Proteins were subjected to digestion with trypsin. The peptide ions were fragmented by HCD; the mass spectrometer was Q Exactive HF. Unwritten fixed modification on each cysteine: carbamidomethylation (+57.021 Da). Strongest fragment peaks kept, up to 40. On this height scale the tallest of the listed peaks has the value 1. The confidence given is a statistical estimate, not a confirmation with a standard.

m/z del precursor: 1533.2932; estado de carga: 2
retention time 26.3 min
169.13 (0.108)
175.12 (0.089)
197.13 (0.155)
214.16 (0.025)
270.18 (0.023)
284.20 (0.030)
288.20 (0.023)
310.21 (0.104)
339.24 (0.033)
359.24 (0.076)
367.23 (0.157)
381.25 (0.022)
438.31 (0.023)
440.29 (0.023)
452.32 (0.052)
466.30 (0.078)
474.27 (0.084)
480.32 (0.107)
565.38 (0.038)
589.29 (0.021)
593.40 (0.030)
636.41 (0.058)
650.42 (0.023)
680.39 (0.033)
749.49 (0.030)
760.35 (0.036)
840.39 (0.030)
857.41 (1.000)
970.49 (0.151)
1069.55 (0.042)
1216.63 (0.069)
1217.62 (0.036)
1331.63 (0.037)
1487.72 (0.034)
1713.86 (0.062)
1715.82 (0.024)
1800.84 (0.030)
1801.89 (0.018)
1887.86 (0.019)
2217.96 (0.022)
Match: LGIPVIGVVDTNSSPEGVDFVIPGNDDAIR
Confidence: almost certain, 99%
PTMs: none
Elemental formula: C135H217N35O46
Intensity explained: 83%
Neutral mass: 3064.572 Da
Peak labels:
169.13 (0.108) int(PV-28)
175.12 (0.089) y1
197.13 (0.155) int(PV)
214.16 (0.025) ?
270.18 (0.023) int(VIG)
284.20 (0.030) b3
288.20 (0.023) y2
310.21 (0.104) int(IPV)
339.24 (0.033) ?
359.24 (0.076) y3
367.23 (0.157) int(GIPV)
381.25 (0.022) b4
438.31 (0.023) ?
440.29 (0.023) ?
452.32 (0.052) a5
466.30 (0.078) int(PVIGV)
474.27 (0.084) y4
480.32 (0.107) b5
565.38 (0.038) ?
589.29 (0.021) y5
593.40 (0.030) b6
636.41 (0.058) ?
650.42 (0.023) b7
680.39 (0.033) ?
749.49 (0.030) b8
760.35 (0.036) y7
840.39 (0.030) y8-17
857.41 (1.000) y8
970.49 (0.151) y9
1069.55 (0.042) y10
1216.63 (0.069) y11
1217.62 (0.036) ?
1331.63 (0.037) ?
1487.72 (0.034) ?
1713.86 (0.062) ?
1715.82 (0.024) ?
1800.84 (0.030) ?
1801.89 (0.018) ?
1887.86 (0.019) ?
2217.96 (0.022) ?